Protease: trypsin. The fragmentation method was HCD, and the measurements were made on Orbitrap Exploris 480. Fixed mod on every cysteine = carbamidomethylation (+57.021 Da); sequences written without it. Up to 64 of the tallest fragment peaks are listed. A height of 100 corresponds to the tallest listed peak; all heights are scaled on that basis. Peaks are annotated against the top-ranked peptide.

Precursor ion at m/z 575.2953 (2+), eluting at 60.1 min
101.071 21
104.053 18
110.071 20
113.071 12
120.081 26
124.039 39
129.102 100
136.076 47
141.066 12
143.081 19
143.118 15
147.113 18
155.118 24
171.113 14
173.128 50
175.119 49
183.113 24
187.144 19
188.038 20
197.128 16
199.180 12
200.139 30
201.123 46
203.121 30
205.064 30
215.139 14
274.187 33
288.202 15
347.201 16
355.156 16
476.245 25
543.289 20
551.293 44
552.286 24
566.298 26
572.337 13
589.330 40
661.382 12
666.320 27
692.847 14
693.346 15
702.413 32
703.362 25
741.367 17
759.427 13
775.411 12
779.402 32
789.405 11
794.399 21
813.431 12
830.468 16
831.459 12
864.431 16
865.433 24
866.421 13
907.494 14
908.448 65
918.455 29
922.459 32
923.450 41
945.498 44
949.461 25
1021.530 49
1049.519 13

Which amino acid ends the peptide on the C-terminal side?
R, arginine.

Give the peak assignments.
175.119 y1
274.187 y2
794.399 y6
922.459 y7
1021.530 y8
101.071 a1
200.139 a2
566.298 parent-H2O 2+
136.076 imm(Y)

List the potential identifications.
QVQEIYDVR
Estimated confidence: 90%
Lower-ranked matches: none
Probably mixed in: GM(ox)DQLLETAR/2 at m/z 575.28, with b2 205.064, y3 347.201, y4 476.245, y5 589.330, y6 702.413, y7 830.468, y8 945.498